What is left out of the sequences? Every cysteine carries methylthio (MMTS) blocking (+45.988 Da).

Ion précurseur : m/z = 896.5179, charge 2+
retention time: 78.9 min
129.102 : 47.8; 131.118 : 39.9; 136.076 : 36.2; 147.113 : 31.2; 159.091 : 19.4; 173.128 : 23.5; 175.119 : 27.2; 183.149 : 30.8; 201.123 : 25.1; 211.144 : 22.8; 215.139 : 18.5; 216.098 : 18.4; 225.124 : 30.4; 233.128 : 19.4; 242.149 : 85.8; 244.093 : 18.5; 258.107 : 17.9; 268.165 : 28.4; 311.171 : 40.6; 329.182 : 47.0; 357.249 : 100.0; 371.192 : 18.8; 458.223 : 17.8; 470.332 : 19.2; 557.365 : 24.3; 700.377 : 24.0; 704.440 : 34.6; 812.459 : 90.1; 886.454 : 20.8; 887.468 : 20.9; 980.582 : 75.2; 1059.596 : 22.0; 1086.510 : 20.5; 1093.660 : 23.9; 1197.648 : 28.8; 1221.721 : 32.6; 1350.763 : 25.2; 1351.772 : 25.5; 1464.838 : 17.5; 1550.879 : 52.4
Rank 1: IQSLEQIYLFSLPIK (prob. 0.99)
Calculated monoisotopic mass: 1791.0182 Da | Taxon: Diaphorina citri | Order not fixed by the main ion series: I1-Q2, Y8-L9, P13-I14
Annotated peaks: [(129.10, "y1-H2O"), (136.08, "imm. Y"), (147.11, "y1"), (173.13, "int SL-CO"), (183.15, "int LP-CO"), (201.12, "int SL"), (211.14, "int LP"), (216.10, "int QS"), (225.12, "b2-NH3"), (242.15, "b2"), (258.11, "int EQ"), (311.17, "b3-H2O"), (329.18, "b3"), (357.25, "y3"), (371.19, "int LEQ"), (458.22, "int QSLE"), (470.33, "y4"), (557.37, "y5"), (704.44, "y6"), (980.58, "y8"), (1093.66, "y9"), (1221.72, "y10"), (1350.76, "y11"), (1351.77, "y11 iso1"), (1550.88, "y13")]

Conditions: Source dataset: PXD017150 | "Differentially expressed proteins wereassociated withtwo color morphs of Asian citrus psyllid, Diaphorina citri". Sample from Diaphorina citri. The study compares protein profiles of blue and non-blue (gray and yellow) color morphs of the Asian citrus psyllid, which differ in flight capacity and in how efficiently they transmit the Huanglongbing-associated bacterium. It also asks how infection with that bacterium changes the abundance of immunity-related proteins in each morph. The protein sample was treated with trypsin for digestion. Instrument = Q Exactive.